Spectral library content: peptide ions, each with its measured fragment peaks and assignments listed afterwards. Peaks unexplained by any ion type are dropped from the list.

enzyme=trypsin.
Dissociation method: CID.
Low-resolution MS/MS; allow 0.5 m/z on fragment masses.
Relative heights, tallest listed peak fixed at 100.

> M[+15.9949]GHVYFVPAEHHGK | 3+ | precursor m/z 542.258
[388.42,100] = y7(2+) | [604.28,8] = b5 | [607.38,8] = y5
[678.47,12] = y6 | [679.44,4] = y6 13C | [739.53,8] = y13(2+)
[751.39,42] = b6 | [752.40,17] = b6 13C | [775.48,73] = y7
[776.48,26] = y7 13C | [850.46,35] = b7 | [851.47,18] = b7 13C
Confidence: fairly confident

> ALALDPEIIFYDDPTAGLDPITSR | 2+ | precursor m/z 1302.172
[484.28,8] = b5 | [573.40,70] = y5 | [574.37,18] = y5 13C
[688.46,10] = y6 | [710.44,8] = b7 | [823.53,21] = b8
[824.66,9] = b8 13C | [858.57,25] = y8 | [859.59,12] = y8 13C
[929.63,19] = y9 | [930.64,12] = y9 13C | [936.61,19] = b9
[937.64,9] = b9 13C | [1060.85,70] = y19(2+) | [1109.63,11] = y11-18
[1127.66,100] = y11 | [1128.62,67] = y11 13C | [1210.59,8] = y22(2+)
[1340.78,9] = y13-17 | [1357.69,54] = y13 | [1358.70,34] = y13 13C
[1361.78,10] = b12 | [1362.73,9] = b12 13C | [1476.76,34] = b13
[1477.83,23] = b13 13C | [1520.77,66] = y14 | [1521.81,29] = y14 13C
[1649.93,11] = y15-18 | [1667.82,95] = y15 | [1668.78,58] = y15 13C
[1780.94,42] = y16 | [1781.95,48] = y16 13C
Confidence: confident

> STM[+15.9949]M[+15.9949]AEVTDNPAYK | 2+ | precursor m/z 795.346
[310.24,5] = y2 | [478.30,42] = y4 | [479.30,9] = y4 13C
[483.16,7] = b4 | [519.22,16] = y9(2+) | [536.14,7] = b5-18
[554.16,12] = b5 | [555.21,4] = b5 13C | [592.31,31] = y5
[593.33,11] = y5 13C | [665.28,19] = b6-18 | [701.58,65] = y12(2+)
[707.39,33] = y6 | [708.39,11] = y6 13C | [808.40,100] = y7
[809.40,33] = y7 13C | [883.35,6] = b8 | [907.46,75] = y8
[908.44,35] = y8 13C | [998.33,7] = b9 | [1018.46,5] = y9-18
[1036.50,63] = y9 | [1037.52,28] = y9 13C | [1094.43,5] = b10-18
[1107.55,23] = y10 | [1108.54,14] = y10 13C | [1112.41,13] = b10
[1113.40,6] = b10 13C | [1254.58,20] = y11 | [1255.58,12] = y11 13C
[1280.52,5] = b12 | [1443.52,6] = b13 | [1444.61,4] = b13 13C
Confidence: confident